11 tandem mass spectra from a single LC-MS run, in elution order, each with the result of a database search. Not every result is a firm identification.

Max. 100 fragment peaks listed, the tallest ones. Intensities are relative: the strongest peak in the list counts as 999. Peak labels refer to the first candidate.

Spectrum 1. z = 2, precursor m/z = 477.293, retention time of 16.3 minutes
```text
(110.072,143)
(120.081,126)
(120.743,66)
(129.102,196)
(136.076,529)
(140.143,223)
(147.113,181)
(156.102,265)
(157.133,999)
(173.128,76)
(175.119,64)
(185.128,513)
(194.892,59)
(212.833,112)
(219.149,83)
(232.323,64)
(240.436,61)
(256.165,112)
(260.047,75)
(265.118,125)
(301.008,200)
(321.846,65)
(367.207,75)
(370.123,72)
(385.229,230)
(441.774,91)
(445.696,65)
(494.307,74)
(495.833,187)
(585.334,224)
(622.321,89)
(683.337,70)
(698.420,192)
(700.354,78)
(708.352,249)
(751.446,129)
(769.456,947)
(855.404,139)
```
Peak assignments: 147.113 -> y1, 585.334 -> y4, 698.420 -> y5, 769.456 -> y6, 385.229 -> y6 2+, 441.774 -> y7 2+, 185.128 -> b2, 256.165 -> b3, 129.102 -> y1-H2O, 367.207 -> y3-H2O, 751.446 -> y6-H2O, 157.133 -> a2, 110.072 -> H immonium
Candidate: ALALK(+72.02)HTK (very likely, 90%)
PTMs: lactylation on K5 | Intensity explained: 56% | Observed mass: 952.571 Da | Stretches of unproven order: K5-T7

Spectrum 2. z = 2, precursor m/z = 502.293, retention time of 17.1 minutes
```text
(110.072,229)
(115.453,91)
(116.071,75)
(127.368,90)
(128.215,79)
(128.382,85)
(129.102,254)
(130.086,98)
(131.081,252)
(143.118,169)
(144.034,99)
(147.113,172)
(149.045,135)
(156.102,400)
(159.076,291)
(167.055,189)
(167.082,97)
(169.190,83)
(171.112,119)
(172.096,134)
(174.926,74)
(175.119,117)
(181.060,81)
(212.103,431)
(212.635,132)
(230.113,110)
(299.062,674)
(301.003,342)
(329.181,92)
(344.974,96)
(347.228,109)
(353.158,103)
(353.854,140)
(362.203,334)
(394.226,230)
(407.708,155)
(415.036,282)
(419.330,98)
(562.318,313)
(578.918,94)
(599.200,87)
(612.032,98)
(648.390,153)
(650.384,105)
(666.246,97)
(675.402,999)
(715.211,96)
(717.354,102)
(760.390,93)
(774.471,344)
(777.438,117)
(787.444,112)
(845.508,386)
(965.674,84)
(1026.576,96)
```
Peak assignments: 147.113 -> y1, 362.203 -> y3, 562.318 -> y4, 675.402 -> y5, 774.471 -> y6, 845.508 -> y7, 159.076 -> b2, 230.113 -> b3, 329.181 -> b4, 129.102 -> y1-H2O, 130.086 -> y1-NH3, 212.103 -> b3-H2O, 131.081 -> a2
Candidate: ASAVLK(+72.02)SQK (very likely, 90%)
PTMs: lactylation on K6 | Intensity explained: 40% | Observed mass: 1002.571 Da | Stretches of unproven order: A1-S2, S7-Q8

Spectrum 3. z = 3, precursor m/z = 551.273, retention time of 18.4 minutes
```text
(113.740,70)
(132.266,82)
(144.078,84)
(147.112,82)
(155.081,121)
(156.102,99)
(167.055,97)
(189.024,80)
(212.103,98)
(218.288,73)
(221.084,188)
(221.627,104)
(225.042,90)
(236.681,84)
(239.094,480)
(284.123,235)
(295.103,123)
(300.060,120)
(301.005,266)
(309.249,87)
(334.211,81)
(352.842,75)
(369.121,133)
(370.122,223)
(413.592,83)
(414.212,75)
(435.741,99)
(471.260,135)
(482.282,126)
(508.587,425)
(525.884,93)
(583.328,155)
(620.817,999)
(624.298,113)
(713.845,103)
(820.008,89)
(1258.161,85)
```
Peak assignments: 482.282 -> y4, 583.328 -> y5, 435.741 -> y7 2+, 471.260 -> y8 2+, 620.817 -> y11 2+, 713.845 -> y13 2+, 508.587 -> y14 3+, 212.103 -> internal GPG, 284.123 -> internal PGE
Candidate: AGPGEPSDASK(+72.02)THVAR (toss-up, 40%); or none of these (toss-up, 60%)
Observed mass: 1650.797 Da

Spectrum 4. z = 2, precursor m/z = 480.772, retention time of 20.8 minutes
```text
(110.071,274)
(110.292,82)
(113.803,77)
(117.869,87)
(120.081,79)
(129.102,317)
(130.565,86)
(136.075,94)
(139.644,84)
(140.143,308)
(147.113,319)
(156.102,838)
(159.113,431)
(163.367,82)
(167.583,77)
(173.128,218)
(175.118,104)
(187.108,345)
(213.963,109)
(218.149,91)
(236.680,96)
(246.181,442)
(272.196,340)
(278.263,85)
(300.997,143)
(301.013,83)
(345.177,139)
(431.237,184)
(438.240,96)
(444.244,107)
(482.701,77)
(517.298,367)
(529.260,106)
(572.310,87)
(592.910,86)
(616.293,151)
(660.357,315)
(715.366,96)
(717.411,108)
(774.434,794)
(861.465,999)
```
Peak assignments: 147.113 -> y1, 246.181 -> y2, 517.298 -> y5, 717.411 -> y6, 774.434 -> y7, 861.465 -> y8, 431.237 -> y8 2+, 187.108 -> b2, 444.244 -> b4, 715.366 -> b7, 129.102 -> y1-H2O, 159.113 -> a2, 345.177 -> internal SGK(+72.02)
Candidate: VSGK(+72.02)GVDVK (likely, 75%); or none of these (long shot, 25%)
Observed mass: 959.529 Da

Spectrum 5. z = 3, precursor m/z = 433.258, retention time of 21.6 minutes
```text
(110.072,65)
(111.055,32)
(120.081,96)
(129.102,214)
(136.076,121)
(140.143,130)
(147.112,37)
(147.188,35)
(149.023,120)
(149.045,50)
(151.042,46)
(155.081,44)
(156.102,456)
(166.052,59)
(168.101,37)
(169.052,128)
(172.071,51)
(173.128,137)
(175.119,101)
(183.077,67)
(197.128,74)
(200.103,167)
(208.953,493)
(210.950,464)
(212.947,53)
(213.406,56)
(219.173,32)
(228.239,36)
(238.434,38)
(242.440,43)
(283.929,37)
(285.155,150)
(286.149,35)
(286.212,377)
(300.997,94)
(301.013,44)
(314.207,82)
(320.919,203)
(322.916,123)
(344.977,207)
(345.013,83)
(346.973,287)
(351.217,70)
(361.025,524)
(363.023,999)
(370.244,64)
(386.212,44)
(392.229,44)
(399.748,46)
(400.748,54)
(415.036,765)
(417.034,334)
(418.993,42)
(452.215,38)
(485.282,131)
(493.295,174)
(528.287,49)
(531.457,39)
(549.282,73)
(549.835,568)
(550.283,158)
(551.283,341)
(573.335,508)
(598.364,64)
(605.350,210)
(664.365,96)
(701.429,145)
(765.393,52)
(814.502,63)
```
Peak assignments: 175.119 -> y1, 573.335 -> y4, 701.429 -> y5, 351.217 -> y5 2+, 493.295 -> y8 2+, 549.835 -> y9 2+, 200.103 -> b2, 605.350 -> y10-NH3 2+, 183.077 -> b2-NH3
Candidate: AQLGNIKPTK(+72.02)R (very likely, 90%)
PTMs: lactylation on K10 | Intensity explained: 18% | Observed mass: 1296.752 Da | Stretches of unproven order: A1-Q2, G4-I6, P8-K10

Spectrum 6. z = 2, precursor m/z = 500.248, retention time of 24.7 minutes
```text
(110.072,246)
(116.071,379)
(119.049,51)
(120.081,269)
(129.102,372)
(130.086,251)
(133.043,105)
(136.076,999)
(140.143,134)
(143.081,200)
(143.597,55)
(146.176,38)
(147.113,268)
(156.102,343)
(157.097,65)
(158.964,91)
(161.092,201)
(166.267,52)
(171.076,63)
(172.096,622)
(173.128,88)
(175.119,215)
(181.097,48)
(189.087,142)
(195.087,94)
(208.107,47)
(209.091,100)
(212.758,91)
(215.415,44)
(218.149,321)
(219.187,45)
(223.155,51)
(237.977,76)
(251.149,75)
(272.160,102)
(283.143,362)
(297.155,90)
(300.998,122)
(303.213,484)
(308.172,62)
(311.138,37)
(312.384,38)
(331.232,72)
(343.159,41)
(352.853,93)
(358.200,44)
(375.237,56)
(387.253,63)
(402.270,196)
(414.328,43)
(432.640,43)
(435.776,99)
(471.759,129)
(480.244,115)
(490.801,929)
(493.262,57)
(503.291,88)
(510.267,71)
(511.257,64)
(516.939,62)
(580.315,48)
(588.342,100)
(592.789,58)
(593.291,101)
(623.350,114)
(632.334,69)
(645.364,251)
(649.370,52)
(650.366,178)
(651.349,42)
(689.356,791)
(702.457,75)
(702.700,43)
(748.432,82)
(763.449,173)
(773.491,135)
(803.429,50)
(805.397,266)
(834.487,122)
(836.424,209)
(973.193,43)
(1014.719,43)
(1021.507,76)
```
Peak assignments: 175.119 -> y1, 375.237 -> y2, 503.291 -> y3, 632.334 -> y4, 689.356 -> y5, 836.424 -> y6, 311.138 -> b2, 283.143 -> a2, 120.081 -> F immonium, 136.076 -> Y immonium
Candidate: YFGEQK(+72.02)R (likely, 75%); or none of these (long shot, 25%)
Observed mass: 998.481 Da

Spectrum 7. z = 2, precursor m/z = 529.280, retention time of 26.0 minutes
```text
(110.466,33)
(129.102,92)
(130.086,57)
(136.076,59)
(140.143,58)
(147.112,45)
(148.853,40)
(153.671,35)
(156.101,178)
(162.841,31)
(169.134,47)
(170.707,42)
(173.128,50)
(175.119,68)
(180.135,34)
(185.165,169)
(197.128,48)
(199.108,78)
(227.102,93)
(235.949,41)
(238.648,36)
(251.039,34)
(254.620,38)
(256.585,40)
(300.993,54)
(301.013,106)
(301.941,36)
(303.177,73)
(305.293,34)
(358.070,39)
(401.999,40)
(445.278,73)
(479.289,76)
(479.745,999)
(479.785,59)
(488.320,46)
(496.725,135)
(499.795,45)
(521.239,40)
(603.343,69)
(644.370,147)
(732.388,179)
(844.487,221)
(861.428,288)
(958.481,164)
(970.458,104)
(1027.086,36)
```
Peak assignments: 175.119 -> y1, 488.320 -> y3, 603.343 -> y4, 732.388 -> y5, 861.428 -> y6, 958.481 -> y7, 479.745 -> y7 2+, 197.128 -> b2, 169.134 -> a2, 199.108 -> internal PE-CO, 227.102 -> internal PE
Candidate: VPEEDLK(+72.02)R (very likely, 90%)
PTMs: lactylation on K7 | Intensity explained: 46% | Observed mass: 1056.545 Da | Stretches of unproven order: L6-K7

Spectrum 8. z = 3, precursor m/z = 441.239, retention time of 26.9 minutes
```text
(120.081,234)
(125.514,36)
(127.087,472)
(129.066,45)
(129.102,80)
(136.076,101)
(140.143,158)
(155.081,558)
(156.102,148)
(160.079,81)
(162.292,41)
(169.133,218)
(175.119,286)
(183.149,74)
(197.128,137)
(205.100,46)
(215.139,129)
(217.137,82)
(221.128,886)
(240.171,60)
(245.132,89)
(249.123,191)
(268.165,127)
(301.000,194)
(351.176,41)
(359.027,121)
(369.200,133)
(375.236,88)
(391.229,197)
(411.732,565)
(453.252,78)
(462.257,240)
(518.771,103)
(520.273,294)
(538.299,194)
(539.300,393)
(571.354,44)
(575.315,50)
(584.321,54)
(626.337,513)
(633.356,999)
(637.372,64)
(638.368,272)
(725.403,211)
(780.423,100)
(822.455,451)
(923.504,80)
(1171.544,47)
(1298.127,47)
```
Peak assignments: 175.119 -> y1, 369.200 -> y3, 626.337 -> y5, 725.403 -> y6, 822.455 -> y7, 411.732 -> y7 2+, 923.504 -> y8, 462.257 -> y8 2+, 584.321 -> y10 2+, 155.081 -> b2, 268.165 -> b3, 453.252 -> y8-H2O 2+, 518.771 -> y9-H2O 2+, 575.315 -> y10-H2O 2+, 127.087 -> a2, 240.171 -> a3, 169.133 -> internal PV-CO, 197.128 -> internal PV, 217.137 -> internal LM-CO, 245.132 -> internal LM
Candidate: GPLMTPVGK(+72.02)GHR (very likely, 90%)
PTMs: lactylation on K9 | Intensity explained: 46% | Observed mass: 1320.695 Da | Stretches of unproven order: G1-P2, G8-K9, G10-H11

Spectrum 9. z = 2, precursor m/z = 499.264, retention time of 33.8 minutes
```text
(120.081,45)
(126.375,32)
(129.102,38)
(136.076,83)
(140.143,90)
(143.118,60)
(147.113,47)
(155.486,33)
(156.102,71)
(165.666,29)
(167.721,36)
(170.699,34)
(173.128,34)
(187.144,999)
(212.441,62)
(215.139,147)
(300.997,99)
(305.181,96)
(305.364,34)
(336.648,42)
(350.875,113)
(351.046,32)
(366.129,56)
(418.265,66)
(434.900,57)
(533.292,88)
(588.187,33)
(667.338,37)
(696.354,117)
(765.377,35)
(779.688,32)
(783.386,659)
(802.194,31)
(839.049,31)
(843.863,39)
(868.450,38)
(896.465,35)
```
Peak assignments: 147.113 -> y1, 305.181 -> y3, 418.265 -> y4, 533.292 -> y5, 696.354 -> y6, 783.386 -> y7, 896.465 -> y8, 215.139 -> b2, 129.102 -> y1-H2O, 765.377 -> y7-H2O, 187.144 -> a2, 366.129 -> internal SYD, 136.076 -> Y immonium
Candidate: TLSYDLSAK (near certain, 99%)
PTMs: none | Intensity explained: 68% | Observed mass: 996.513 Da | Stretches of unproven order: S7-A8

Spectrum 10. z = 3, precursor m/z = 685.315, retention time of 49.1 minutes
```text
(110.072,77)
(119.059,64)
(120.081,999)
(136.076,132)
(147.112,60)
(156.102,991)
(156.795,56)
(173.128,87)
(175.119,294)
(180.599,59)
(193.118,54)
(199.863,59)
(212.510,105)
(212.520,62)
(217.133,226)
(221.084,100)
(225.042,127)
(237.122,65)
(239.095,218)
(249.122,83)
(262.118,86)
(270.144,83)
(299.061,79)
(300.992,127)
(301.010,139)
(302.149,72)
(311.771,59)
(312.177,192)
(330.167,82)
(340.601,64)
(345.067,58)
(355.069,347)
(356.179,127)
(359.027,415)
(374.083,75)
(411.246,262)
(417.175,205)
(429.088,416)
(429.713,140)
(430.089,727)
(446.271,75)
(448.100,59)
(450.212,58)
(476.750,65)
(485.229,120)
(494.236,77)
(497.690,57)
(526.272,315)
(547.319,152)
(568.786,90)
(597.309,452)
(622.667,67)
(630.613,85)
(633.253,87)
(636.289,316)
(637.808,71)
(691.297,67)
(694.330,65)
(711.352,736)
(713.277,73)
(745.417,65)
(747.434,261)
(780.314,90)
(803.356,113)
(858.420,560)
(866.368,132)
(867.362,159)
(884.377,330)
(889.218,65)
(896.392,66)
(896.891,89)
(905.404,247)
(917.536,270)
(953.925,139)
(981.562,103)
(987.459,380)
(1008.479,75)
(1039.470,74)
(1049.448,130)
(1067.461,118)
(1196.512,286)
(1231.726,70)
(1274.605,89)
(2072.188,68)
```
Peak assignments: 175.119 -> y1, 312.177 -> y2, 411.246 -> y3, 526.272 -> y4, 597.309 -> y5, 711.352 -> y6, 356.179 -> y6 2+, 858.420 -> y7, 429.713 -> y7 2+, 987.459 -> y8, 494.236 -> y8 2+, 1274.605 -> y10, 637.808 -> y10 2+, 803.356 -> y13 2+, 905.404 -> y15 2+, 953.925 -> y16 2+, 636.289 -> y16 3+, 302.149 -> b3, 780.314 -> b7, 1067.461 -> b9, 1196.512 -> b10, 694.330 -> y6-NH3, 485.229 -> y8-H2O 2+, 896.392 -> y15-H2O 2+, 896.891 -> y15-NH3 2+, 1049.448 -> b9-H2O, 217.133 -> a2, 1039.470 -> a9, 262.118 -> internal FN, 330.167 -> internal K(+72.02)E, 417.175 -> internal PGFD, 633.253 -> internal PGFDSE, 110.072 -> H immonium, 120.081 -> F immonium
Candidate: FPGFDSESK(+72.02)EFNADVHR (very likely, 85%); or none of these (long shot, 15%)
PTMs: lactylation on K9 | Intensity explained: 50% | Observed mass: 2052.923 Da | Stretches of unproven order: D5-E7, S8-K9

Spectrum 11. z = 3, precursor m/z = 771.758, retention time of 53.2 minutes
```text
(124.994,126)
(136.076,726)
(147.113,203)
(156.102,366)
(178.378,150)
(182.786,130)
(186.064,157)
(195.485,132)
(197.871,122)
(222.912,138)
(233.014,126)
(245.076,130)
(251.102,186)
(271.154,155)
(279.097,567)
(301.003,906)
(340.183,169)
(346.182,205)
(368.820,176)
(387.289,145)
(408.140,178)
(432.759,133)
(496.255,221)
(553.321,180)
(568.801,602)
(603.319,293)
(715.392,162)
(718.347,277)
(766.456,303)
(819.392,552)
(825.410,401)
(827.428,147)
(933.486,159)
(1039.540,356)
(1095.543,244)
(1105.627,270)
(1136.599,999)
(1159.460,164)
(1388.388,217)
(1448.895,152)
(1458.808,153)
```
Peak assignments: 346.182 -> y3, 603.319 -> y5, 718.347 -> y6, 819.392 -> y7, 1095.543 -> y9, 766.456 -> b7, 1105.627 -> b10, 553.321 -> b10 2+, 340.183 -> internal PLE, 136.076 -> Y immonium
Candidate: LRPTVQAPLEIYITDGK(+72.02)GNR (toss-up, 40%); or none of these (toss-up, 60%)
Observed mass: 2312.252 Da

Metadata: Biological source: Frankliniella sp. BIOUG14947-G11. Experimental condition: material: whole insect; extract: anti-lactyllysine immunoaffinity enrichment. The digesting enzyme was trypsin. MS2 spectra: HCD, acquired on Q Exactive HF.